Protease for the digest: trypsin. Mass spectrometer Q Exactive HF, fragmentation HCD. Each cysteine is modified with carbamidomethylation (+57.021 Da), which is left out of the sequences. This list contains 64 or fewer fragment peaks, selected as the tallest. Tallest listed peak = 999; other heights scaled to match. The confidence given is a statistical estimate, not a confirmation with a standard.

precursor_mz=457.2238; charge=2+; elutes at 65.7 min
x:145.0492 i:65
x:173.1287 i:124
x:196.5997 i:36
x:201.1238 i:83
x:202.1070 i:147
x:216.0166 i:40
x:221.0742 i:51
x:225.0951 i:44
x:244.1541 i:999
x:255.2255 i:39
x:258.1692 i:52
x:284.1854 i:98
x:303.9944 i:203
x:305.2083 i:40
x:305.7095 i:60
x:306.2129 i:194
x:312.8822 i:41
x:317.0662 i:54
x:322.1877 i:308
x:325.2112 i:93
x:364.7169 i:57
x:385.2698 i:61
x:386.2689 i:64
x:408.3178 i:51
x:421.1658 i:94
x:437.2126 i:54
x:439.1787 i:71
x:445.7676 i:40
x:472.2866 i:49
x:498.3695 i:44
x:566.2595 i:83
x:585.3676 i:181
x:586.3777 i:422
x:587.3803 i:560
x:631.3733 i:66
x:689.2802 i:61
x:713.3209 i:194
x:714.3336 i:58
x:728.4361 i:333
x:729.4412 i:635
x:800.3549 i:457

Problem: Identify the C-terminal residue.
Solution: Arginine [R].

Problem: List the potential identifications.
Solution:
#1 ISFEDFR | near certain, 99%

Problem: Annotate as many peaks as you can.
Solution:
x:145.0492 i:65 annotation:?
x:173.1287 i:124 annotation:a2
x:196.5997 i:36 annotation:?
x:201.1238 i:83 annotation:b2
x:202.1070 i:147 annotation:?
x:216.0166 i:40 annotation:?
x:221.0742 i:51 annotation:?
x:225.0951 i:44 annotation:?
x:244.1541 i:999 annotation:?
x:255.2255 i:39 annotation:?
x:258.1692 i:52 annotation:?
x:284.1854 i:98 annotation:?
x:303.9944 i:203 annotation:?
x:305.2083 i:40 annotation:?
x:305.7095 i:60 annotation:?
x:306.2129 i:194 annotation:?
x:312.8822 i:41 annotation:?
x:317.0662 i:54 annotation:?
x:322.1877 i:308 annotation:y2
x:325.2112 i:93 annotation:?
x:364.7169 i:57 annotation:?
x:385.2698 i:61 annotation:?
x:386.2689 i:64 annotation:?
x:408.3178 i:51 annotation:?
x:421.1658 i:94 annotation:?
x:437.2126 i:54 annotation:y3
x:439.1787 i:71 annotation:?
x:445.7676 i:40 annotation:?
x:472.2866 i:49 annotation:?
x:498.3695 i:44 annotation:?
x:566.2595 i:83 annotation:y4
x:585.3676 i:181 annotation:?
x:586.3777 i:422 annotation:?
x:587.3803 i:560 annotation:?
x:631.3733 i:66 annotation:?
x:689.2802 i:61 annotation:?
x:713.3209 i:194 annotation:y5
x:714.3336 i:58 annotation:?
x:728.4361 i:333 annotation:?
x:729.4412 i:635 annotation:?
x:800.3549 i:457 annotation:y6

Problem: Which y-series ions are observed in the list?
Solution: y2, y3, y4, y5 and y6.

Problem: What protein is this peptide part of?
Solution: Serine/threonine-protein phosphatase (ppef2a, A0A8M3ASP8), residues 667 to 673 (not unique: other genes encoding it, 1).